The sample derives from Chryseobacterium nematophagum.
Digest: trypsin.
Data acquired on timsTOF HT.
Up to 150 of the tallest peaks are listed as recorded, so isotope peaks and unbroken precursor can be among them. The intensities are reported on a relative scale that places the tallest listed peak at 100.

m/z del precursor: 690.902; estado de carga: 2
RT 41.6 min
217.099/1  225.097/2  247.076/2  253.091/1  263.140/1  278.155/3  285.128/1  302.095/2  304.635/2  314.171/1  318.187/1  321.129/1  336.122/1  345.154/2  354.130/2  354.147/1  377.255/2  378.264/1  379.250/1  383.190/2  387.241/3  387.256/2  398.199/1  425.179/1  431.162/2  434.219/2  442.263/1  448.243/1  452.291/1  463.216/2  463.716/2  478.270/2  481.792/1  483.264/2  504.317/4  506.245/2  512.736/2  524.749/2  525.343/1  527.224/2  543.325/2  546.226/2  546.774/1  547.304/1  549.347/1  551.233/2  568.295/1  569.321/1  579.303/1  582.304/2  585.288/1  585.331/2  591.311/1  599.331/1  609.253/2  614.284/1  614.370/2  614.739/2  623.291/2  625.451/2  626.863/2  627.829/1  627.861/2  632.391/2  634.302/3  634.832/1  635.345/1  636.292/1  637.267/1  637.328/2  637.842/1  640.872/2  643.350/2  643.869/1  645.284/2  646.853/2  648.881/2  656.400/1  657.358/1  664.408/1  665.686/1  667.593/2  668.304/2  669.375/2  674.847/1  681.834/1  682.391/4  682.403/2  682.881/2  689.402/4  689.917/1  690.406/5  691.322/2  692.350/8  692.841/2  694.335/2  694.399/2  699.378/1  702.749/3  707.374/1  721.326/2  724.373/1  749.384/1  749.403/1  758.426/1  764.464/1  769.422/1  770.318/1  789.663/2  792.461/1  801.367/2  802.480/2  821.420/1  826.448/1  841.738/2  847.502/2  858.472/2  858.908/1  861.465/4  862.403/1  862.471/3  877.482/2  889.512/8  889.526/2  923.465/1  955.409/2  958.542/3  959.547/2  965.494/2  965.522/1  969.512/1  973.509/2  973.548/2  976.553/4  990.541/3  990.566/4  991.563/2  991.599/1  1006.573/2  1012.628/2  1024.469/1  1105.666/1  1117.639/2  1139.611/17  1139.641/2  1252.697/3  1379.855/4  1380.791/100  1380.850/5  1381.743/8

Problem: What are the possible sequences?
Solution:
* KIYSSIGQLIMK [high]

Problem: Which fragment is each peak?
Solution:
278.16,y2
377.26,a3
387.24,b3-H2O
504.32,y4
543.33,b10-H2O++
579.30,b5
626.86,y11++
632.39,y5
682.39,parent-NH3++
802.48,y7
877.48,b8
889.51,y8
958.54,y9-H2O
959.55,y9-H2O iso1
973.55,b9-NH3
976.55,y9
990.57,b9
991.56,b9 iso1
1139.61,y10
1252.70,y11
1380.79,parent

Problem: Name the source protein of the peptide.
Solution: T9SS C-terminal target domain-containing protein (D1631_17420, A0A3M7TKX8), residues 920 to 931; number of other genes with the same peptide: 1.

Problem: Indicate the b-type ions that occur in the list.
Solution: b5, b8 and b9.

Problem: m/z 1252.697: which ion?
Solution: m/z 1252.697 is identified as y11, representing the last 11 residues (IYSSIGQLIMK), charge 1+.